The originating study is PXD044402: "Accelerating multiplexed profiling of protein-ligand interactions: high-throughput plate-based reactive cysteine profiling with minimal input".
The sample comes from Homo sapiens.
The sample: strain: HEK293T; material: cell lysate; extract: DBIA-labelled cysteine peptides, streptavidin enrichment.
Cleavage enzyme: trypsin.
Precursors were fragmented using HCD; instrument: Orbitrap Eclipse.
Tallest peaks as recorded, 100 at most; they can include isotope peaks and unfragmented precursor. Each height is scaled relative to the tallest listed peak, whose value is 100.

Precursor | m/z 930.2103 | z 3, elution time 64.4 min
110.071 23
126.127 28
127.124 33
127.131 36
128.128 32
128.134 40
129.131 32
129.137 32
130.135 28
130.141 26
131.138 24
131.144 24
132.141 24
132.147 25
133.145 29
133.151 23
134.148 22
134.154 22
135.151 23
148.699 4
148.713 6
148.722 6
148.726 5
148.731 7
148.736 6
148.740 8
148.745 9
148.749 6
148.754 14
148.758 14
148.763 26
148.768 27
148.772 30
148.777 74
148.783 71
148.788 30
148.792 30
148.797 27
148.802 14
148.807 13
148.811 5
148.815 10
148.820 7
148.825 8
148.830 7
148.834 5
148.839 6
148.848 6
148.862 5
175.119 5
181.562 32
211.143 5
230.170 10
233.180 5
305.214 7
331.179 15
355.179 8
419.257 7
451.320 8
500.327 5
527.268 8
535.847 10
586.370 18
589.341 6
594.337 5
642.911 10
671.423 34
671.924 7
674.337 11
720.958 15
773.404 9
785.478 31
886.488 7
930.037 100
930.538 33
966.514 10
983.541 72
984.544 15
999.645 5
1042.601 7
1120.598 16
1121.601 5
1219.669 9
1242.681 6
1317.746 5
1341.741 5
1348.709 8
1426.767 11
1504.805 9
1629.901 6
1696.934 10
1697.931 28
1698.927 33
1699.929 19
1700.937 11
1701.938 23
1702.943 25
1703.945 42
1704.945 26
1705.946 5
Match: [+304.2071]-K[+304.2071]YVATLGVEVHPLVFHTNR (near certain, 99%)
Monoisotopic mass: 2787.6045 Da
Matched intensity: 47%
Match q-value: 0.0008
Protein match: GTP-binding nuclear protein Ran (RAN, P62826)
Position in protein: 38-56
Protein's organism: Homo sapiens
Neutral mass: 2787.609 Da
Residues whose order the peaks leave open: K1-V3, H16-N18
Peak identities:
175.119  y1
527.268  y4
674.337  y5
773.404  y6
886.488  y7
983.541  y8
1120.598  y9
1219.669  y10
1348.709  y11
1504.805  y13
999.645  b3
500.327  b3(2+)
535.847  b4(2+)
586.370  b5(2+)
642.911  b6(2+)
671.423  b7(2+)
720.958  b8(2+)
785.478  b9(2+)
966.514  y8-NH3
594.337  PLVFH internal
110.071  immonium H
305.214  tag ion
126.127  reporter
127.124  reporter
127.131  reporter
128.128  reporter
128.134  reporter
129.131  reporter
129.137  reporter
130.135  reporter
130.141  reporter
131.138  reporter
131.144  reporter
132.141  reporter
132.147  reporter
133.145  reporter
133.151  reporter
134.148  reporter
134.154  reporter
135.151  reporter
671.924  b7(2+)+i
984.544  y8+i
1121.601  y9+i